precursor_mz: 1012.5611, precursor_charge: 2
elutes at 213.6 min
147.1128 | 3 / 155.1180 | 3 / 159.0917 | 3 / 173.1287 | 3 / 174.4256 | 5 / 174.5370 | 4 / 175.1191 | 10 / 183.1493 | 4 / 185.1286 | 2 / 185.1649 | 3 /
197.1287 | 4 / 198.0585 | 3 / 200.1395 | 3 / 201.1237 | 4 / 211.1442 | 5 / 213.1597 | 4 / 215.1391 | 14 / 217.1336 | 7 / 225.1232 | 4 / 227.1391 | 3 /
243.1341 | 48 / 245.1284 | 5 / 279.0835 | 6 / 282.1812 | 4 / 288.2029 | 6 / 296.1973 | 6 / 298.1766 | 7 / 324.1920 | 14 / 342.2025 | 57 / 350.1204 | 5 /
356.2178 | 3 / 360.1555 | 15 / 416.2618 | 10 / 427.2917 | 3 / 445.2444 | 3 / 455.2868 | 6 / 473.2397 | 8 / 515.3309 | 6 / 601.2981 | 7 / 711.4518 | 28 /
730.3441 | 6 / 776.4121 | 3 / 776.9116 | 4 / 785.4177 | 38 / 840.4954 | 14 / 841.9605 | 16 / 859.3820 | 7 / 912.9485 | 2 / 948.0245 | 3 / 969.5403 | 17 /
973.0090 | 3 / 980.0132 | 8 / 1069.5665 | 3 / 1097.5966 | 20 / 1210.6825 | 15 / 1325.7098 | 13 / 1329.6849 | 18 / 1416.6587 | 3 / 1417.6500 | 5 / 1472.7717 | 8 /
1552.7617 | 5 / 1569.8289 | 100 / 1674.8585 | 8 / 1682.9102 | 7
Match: ELVLPFDLQEEPVVQLR [high]
Modified residues: none; Mass error: +4.3 ppm; Explained intensity: 81%; Bond coverage: 14 of 16; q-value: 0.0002
Peak identities: y1 at 175.1191; y2 at 288.2029; y3 at 416.2618; y4 at 515.3309; y6 at 711.4518; y7 at 840.4954; y8 at 969.5403; y9 at 1097.5966; y10 at 1210.6825; y11 at 1325.7098; y12 at 1472.7717; y13 at 1569.8289; y13++ at 785.4177; y14 at 1682.9102; y14++ at 841.9605; b2 at 243.1341; b3 at 342.2025; b4 at 455.2868; y13-H2O++ at 776.4121; y13-NH3++ at 776.9116; b2-H2O at 225.1232; b3-H2O at 324.1920; a2 at 215.1391; a4 at 427.2917; internal LP-CO at 183.1493; internal LV-CO at 185.1649; internal PV at 197.1287; internal LP at 211.1442; internal LV at 213.1597; internal PF-CO at 217.1336; internal PF at 245.1284; internal PVV at 296.1973; internal PFD at 360.1555; internal LPFD at 473.2397; internal PFDLQ at 601.2981; internal PFDLQE at 730.3441

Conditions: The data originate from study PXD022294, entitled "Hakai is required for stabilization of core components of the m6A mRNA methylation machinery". The sample was taken from Drosophila melanogaster. Sample conditions: strain: S2R+; material: cells; genotype: control knockdown (lacZ dsRNA). Enzyme: trypsin. The instrument in this experiment was Q Exactive Plus; ions were fragmented by HCD.